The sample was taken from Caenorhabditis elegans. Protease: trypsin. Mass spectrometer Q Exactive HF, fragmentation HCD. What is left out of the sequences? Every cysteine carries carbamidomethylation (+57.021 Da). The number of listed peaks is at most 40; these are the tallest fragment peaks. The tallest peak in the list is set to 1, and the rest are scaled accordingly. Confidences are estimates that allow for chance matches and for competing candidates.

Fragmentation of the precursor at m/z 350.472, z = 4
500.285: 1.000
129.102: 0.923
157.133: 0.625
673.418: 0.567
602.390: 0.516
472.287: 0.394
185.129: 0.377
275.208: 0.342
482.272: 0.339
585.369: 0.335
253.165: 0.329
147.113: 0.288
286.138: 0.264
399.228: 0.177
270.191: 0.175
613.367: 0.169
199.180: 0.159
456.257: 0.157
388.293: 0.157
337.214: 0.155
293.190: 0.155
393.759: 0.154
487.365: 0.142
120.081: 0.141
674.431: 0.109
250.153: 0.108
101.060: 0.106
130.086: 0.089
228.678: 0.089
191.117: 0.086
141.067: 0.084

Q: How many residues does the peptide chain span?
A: Number of residues: 12.

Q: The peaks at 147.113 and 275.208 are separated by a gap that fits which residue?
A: A gap of 128.095 fits lysine (K), residue mass 128.095.

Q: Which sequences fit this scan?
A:
1) LRETILADVIKK	99%

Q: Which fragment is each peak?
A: b(4) at 500.285 | y(1)-18 at 129.102 | internal-LA-28 at 157.133 | y(6) at 673.418 | y(5) at 602.390 | a(4) at 472.287 | internal-LA at 185.129 | y(2) at 275.208 | b(4)-18 at 482.272 | y(5)-17 at 585.369 | b(2)-17 at 253.165 | y(1) at 147.113 | internal-ADV at 286.138 | b(3) at 399.228 | b(2) at 270.191 | b(5) at 613.367 | y(3) at 388.293 | y(6)^2 at 337.214 | y(7)^2 at 393.759 | y(4) at 487.365 | y(1)-17 at 130.086 | b(3)-18^2 at 191.117

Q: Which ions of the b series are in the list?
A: b2, b3, b4 and b5.

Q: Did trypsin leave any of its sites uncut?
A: 2 skipped, after R2 and K11.